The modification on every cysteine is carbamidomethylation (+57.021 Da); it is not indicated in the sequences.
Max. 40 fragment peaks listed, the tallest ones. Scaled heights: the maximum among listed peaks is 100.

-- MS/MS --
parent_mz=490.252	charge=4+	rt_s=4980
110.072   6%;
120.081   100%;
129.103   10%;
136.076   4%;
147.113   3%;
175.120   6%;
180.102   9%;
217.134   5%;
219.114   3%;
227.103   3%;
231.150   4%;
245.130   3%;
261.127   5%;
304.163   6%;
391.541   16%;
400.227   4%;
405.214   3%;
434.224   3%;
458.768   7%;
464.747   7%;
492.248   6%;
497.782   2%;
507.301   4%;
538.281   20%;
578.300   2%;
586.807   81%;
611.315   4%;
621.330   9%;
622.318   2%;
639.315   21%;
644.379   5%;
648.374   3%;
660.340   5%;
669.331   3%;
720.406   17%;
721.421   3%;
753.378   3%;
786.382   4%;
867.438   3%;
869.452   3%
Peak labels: 175.120: y1+ | 304.163: y2+ | 400.227: y6++ | 464.747: y7++ | 538.281: y8++ | 586.807: y9++ | 391.541: y9+++ | 660.340: y10++ | 492.248: b4+ | 639.315: b5+ | 786.382: b6+ | 669.331: y5-NH3+ | 578.300: y9-NH3++ | 217.134: int. FP-CO | 245.130: int. FP | 120.081: immonium F
Assignment: KESFFFPFELPREER [0.99]
Matched intensity: 71% | Observed mass: 1956.979 Da

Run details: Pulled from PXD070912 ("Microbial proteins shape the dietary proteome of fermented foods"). Bead-beating lysis in 5% SDS, S-Trap digestion with trypsin, 1 µg peptides on 75 cm PepMap C18 nanoLC, 140 min gradient, Orbitrap Exploris 480 DDA top-15. Experimental condition: material: tempeh; extract: SDS lysate, S-Trap tryptic peptides. enzyme=trypsin. Acquisition details: instrument Orbitrap Exploris 480, fragmentation HCD.